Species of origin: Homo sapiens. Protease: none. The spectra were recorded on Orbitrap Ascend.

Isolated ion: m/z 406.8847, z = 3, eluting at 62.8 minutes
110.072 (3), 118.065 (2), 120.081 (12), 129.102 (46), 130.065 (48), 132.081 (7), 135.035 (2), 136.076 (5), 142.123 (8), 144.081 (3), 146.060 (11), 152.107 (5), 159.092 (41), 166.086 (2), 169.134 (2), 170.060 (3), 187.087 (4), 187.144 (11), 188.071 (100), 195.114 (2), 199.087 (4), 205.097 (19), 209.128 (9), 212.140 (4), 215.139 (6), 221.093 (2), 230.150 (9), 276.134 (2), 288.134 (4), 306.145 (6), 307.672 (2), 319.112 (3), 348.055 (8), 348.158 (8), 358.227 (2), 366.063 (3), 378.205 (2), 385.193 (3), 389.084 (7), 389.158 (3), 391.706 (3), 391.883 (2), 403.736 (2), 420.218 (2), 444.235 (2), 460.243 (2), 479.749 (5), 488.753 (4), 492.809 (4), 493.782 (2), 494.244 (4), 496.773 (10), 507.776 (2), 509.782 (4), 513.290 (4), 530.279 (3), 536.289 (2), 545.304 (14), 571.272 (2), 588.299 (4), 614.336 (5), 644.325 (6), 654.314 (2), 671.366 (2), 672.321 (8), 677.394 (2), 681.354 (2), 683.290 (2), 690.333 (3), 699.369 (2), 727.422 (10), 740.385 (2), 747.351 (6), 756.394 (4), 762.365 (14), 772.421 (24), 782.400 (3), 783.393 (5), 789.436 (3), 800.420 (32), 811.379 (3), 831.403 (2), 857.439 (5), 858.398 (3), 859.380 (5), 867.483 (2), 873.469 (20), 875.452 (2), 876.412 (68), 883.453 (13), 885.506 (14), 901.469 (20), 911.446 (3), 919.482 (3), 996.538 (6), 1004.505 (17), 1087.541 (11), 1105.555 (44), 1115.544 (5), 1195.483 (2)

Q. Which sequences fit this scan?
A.
1. LTKNNRWTW - confident

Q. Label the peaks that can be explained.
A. Imm-W 159.092 | y1-H2O 187.087 | a2 187.144 | y1 205.097 | b2 215.139 | y2-H2O 288.134 | y2 306.145 | int(NNR) 385.193 | int(RWT) 444.235 | y7-NH3++ 494.244 | b8++ 507.776 | int(KNNR) 513.290 | int(NNRW) 571.272 | b6 727.422 | y5 762.365 | y6-H2O 858.398 | y6-NH3 859.380 | y6 876.412 | b8-H2O 996.538 | y7 1004.505 | y8-H2O 1087.541 | y8 1105.555